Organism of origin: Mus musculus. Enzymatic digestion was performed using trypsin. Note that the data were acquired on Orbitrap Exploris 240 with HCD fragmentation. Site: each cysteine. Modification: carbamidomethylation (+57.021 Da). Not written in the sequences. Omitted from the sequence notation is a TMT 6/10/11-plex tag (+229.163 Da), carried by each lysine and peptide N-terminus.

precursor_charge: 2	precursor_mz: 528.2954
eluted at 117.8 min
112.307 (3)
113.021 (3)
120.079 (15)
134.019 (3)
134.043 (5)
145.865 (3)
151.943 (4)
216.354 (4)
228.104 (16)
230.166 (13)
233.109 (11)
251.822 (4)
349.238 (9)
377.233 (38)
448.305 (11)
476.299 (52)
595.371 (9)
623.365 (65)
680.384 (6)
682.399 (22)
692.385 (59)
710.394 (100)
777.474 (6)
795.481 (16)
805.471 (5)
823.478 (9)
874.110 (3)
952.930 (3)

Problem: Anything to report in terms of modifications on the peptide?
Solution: Modifications to report: none.

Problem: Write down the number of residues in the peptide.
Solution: The peptide has 7 residues.

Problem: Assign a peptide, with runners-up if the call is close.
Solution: FVFSLVD
Posterior probability: 99%
Alternative assignments: none

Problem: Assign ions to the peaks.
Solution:
ion	m/z
F immonium	120.079
y(1)	134.043
intact tag	230.166
y(2)	233.109
a(1)	349.238
b(1)	377.233
a(2)	448.305
b(2)	476.299
a(3)	595.371
b(3)	623.365
a(4)	682.399
b(4)-H2O	692.385
b(4)	710.394
a(5)	795.481
b(5)-H2O	805.471
b(5)	823.478

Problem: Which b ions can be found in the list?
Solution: b1, b2, b3, b4 and b5.

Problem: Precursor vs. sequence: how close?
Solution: The m/z calculates to 528.3024, so the error is -13.2 ppm.